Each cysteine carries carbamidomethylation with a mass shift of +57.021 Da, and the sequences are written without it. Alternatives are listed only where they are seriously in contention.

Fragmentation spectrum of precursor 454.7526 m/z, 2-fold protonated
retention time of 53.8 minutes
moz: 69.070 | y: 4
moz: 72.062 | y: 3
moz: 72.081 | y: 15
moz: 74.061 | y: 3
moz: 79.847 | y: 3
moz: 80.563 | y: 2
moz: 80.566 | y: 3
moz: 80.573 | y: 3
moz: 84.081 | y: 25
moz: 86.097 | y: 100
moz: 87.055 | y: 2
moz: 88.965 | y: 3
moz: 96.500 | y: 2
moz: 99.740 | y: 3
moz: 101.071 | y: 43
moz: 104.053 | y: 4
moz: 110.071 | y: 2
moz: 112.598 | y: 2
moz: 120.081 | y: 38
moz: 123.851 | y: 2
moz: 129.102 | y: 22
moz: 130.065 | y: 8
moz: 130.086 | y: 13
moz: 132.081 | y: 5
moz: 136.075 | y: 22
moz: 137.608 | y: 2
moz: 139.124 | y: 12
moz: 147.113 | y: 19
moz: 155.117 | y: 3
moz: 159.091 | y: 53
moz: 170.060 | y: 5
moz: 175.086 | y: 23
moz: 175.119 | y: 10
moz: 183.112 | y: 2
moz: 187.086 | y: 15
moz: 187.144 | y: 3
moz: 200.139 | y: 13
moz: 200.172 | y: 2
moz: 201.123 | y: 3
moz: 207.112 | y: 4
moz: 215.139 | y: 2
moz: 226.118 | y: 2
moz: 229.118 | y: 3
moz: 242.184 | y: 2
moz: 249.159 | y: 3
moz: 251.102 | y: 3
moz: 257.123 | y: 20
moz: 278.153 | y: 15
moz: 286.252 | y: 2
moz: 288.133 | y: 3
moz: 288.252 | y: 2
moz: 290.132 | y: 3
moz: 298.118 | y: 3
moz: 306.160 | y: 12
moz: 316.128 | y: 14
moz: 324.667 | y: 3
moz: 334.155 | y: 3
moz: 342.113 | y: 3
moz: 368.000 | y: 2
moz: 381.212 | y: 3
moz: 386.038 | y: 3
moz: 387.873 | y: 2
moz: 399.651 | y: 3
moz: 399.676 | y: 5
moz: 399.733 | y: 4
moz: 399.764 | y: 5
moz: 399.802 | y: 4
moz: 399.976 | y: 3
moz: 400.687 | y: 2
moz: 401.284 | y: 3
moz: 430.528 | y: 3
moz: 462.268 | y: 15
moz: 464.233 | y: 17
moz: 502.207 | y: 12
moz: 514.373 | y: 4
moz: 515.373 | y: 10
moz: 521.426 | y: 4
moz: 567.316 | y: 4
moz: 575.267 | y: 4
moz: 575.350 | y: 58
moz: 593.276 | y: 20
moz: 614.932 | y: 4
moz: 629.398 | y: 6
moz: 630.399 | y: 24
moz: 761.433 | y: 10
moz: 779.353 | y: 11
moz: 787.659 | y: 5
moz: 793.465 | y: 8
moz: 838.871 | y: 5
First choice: FWLSTVR
Conf.: 0.80
Competing matches: none of these (confidence 0.20)
Precursor neutral mass: 907.491 Da
Peak annotations:
72.081: V immonium
74.061: T immonium
86.097: L/I immonium
120.081: F immonium
159.091: W immonium
175.119: y1
306.160: a2
334.155: b2
381.212: y6^2
462.268: y4
575.350: y5
761.433: y6

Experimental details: Sampled organism(s): Schistosoma mansoni. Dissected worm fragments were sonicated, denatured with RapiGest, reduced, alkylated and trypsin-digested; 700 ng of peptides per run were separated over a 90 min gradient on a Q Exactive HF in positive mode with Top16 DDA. The sample: material: esophageal fragment of adult worm; time: adult, 45 days after mouse infection. Digestion protease: trypsin. Analysis was carried out on Q Exactive HF.